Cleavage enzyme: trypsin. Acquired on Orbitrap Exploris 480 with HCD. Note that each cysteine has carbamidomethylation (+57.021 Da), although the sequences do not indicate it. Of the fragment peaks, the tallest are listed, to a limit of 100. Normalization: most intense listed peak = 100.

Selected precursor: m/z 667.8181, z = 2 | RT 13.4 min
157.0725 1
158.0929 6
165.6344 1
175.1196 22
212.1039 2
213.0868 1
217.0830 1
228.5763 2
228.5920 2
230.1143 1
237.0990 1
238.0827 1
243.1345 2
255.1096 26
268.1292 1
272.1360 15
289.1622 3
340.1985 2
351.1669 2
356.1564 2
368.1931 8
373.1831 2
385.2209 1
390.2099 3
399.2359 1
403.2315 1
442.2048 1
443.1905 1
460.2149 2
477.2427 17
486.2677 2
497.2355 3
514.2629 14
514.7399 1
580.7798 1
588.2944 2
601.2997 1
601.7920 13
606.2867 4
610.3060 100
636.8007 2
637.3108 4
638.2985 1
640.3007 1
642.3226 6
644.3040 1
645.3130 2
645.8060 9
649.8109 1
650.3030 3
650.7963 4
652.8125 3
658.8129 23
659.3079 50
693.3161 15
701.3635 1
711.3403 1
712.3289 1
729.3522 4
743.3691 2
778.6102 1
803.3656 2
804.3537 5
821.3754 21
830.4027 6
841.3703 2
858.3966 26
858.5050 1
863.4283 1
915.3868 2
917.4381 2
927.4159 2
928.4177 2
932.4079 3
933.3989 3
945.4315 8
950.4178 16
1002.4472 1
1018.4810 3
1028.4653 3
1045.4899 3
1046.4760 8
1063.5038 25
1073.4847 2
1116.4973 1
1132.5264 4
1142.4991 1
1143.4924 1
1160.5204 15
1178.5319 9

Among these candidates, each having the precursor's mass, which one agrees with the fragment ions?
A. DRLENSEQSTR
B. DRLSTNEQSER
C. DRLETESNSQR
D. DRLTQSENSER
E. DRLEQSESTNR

Option: E; peptide: DRLEQSESTNR.

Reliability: very high, 99%
Annotation:
175.1196	y1
289.1622	y2
390.2099	y3
477.2427	y4
606.2867	y5
693.3161	y6
821.3754	y7
950.4178	y8
1063.5038	y9
610.3060	y10(2+)
272.1360	b2
385.2209	b3
514.2629	b4
642.3226	b5
729.3522	b6
858.3966	b7
945.4315	b8
1046.4760	b9
1160.5204	b10
158.0929	y1-17
373.1831	y3-17
460.2149	y4-17
803.3656	y7-18
804.3537	y7-17
932.4079	y8-18
933.3989	y8-17
1045.4899	y9-18
601.2997	y10-18(2+)
601.7920	y10-17(2+)
255.1096	b2-17
368.1931	b3-17
497.2355	b4-17
711.3403	b6-18
712.3289	b6-17
841.3703	b7-17
927.4159	b8-18
1028.4653	b9-18
514.7399	b9-18(2+)
1142.4991	b10-18
1143.4924	b10-17
486.2677	a4
701.3635	a6
830.4027	a7
917.4381	a8
1018.4810	a9
1132.5264	a10
658.8129	prec-18(2+)
659.3079	prec-17(2+)
217.0830	int SE
243.1345	int LE
399.2359	int RLE
928.4177	b8-18 M+1